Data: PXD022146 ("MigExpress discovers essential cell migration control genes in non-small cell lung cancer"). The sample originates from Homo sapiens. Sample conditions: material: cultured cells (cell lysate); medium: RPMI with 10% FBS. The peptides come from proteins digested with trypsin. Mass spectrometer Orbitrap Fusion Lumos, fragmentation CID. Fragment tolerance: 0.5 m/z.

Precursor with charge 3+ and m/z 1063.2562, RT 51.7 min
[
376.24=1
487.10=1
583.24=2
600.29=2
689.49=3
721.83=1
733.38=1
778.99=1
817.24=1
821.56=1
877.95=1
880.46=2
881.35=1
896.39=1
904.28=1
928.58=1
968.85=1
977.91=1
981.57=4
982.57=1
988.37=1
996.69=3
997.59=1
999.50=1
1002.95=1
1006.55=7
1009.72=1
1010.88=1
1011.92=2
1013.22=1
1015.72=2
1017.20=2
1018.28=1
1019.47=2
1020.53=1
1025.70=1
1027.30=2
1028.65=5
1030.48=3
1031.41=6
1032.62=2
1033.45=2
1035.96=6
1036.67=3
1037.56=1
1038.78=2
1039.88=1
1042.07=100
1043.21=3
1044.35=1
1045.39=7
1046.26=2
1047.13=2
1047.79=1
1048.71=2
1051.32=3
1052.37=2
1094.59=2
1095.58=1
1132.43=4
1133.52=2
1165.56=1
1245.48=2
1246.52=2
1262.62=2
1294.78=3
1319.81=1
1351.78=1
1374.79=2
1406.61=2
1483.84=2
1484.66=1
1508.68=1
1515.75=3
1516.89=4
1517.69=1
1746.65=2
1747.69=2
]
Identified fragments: 880.46 is y_3 +FK[TMT6plex]K[TMT6plex], 981.57 is y_4 +T, 1028.65 is y_14^2+, 600.29 is b_4, 1132.43 is b_9, 1011.92 is b_17^2+, 881.35 is y_3 13C, 982.57 is y_4 13C, 1133.52 is b_9 13C
Likeliest peptide: [TMT6plex]-GSLLGC[Carbamidomethyl]SIDISSVLDM[Oxidation]EAITFK[TMT6plex]K[TMT6plex]
Chance of being right: 0.90
Modified residues: a TMT 6/10/11-plex tag on the N-terminus, carbamidomethylation on C6, oxidation on M16, a TMT 6/10/11-plex tag on K22 and a TMT 6/10/11-plex tag on K23; Precursor mass error: -0.7 ppm; Cleavages seen: 5 of 22; Taxon: Homo sapiens